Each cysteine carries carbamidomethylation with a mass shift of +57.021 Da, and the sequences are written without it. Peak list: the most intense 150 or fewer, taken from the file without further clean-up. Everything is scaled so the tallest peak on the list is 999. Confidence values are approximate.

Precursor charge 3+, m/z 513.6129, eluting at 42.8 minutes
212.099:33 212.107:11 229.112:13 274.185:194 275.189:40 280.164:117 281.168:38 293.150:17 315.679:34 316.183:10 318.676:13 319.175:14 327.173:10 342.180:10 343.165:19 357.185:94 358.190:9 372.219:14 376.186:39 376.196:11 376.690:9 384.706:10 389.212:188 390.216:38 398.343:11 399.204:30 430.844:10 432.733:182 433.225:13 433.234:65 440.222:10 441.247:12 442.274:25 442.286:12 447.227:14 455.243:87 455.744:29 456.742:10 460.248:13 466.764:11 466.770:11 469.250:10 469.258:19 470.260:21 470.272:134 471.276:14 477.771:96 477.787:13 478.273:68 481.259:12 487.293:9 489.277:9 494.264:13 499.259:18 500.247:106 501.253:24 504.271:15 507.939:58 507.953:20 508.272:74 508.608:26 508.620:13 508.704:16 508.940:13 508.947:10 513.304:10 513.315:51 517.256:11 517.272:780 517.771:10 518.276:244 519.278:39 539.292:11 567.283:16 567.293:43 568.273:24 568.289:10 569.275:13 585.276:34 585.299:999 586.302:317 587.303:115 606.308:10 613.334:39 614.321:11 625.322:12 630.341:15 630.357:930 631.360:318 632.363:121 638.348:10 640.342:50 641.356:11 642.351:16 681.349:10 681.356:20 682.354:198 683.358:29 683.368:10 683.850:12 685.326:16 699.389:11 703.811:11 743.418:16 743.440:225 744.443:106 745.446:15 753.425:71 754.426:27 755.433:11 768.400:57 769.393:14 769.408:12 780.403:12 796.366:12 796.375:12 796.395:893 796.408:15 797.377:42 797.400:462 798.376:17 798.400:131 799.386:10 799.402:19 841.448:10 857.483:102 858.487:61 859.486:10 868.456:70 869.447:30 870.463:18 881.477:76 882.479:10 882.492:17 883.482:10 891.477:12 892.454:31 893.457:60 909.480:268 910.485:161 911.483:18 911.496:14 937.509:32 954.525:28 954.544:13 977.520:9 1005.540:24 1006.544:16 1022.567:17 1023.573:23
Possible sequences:
1. RAEIDPNILQDVR | secure, 99%
Modified residues: none
Molecular formula: C65H111N21O22
Error: -2.8 ppm
Matched intensity: 83%
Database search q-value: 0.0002
Protein: 3-ketoacyl-CoA thiolase (NEF87_001581, A0ABY6HP46)
Residues: 109-121
Measured neutral mass: 1537.817 Da
What each peak is:
585.299 b5
630.357 y5
796.395 b7
517.272 y4
797.400 b7 M+1
631.360 y5 M+1
586.302 b5 M+1
909.480 b8
518.276 y4 M+1
743.440 y6
682.354 b6
274.185 y2
389.212 y3
910.485 b8 M+1
470.272 b4
798.400 b7 M+2
632.363 y5 M+2
587.303 b5 M+2
500.247 y4-NH3
744.443 y6 M+1
857.483 y7
477.771 y8(2+)
357.185 b3
455.243 b8(2+)
881.477 a8
508.272 precursor-NH3(3+) M+1
478.273 y8(2+) M+1
858.487 y7 M+1
507.939 precursor-NH3(3+)
768.400 a7
567.293 b5-H2O
275.189 y2 M+1
519.278 y4 M+2
613.334 y5-NH3
390.216 y3 M+1
315.679 y5(2+)
937.509 y8-NH3
892.454 b8-NH3
683.358 b6 M+1
455.744 b8(2+) M+1
508.608 precursor-NH3(3+) M+2
442.274 a4
568.273 b5-NH3
1005.540 b9-NH3
501.253 y4-NH3 M+1
470.260 ILQD internal
681.356 PNILQD internal
799.402 b7 M+3
469.258 y8-NH3(2+)
499.259 y4-H2O
911.483 b8 M+2
1022.567 b9
293.150 b5(2+)
1006.544 b9-NH3 M+1
745.446 y6 M+2
911.496 b8 M+2
471.276 b4 M+1
372.219 y6(2+)
954.544 y8
508.940 precursor-NH3(3+) M+3
569.275 b5-NH3 M+1
769.408 a7 M+1
891.477 b8-H2O
883.482 a8 M+2
316.183 y5(2+) M+1
859.486 y7 M+2
882.479 a8 M+1
358.190 b3 M+1

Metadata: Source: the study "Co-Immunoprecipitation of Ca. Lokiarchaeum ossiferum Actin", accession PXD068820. The sample is from Candidatus Lokiarchaeum ossiferum. The study asks which proteins interact with the archaeal actin homologue (Lokiactin) in the Asgard archaeon Candidatus Lokiarchaeum ossiferum, as part of work on actin-dependent protrusion dynamics and crawling motility. Formaldehyde-crosslinked enrichment cultures were lysed, and Lokiactin complexes were immunoprecipitated with an anti-Lokiactin antibody, with IgG beads as the negative control, in replicate pull-downs. Sample conditions: material: formaldehyde-crosslinked cell lysate; treatment: anti-Lokiactin antibody pull-down; extract: immunoprecipitation, on-bead digest. Protein digestion was performed with trypsin. Tandem mass spectra were obtained on timsTOF HT.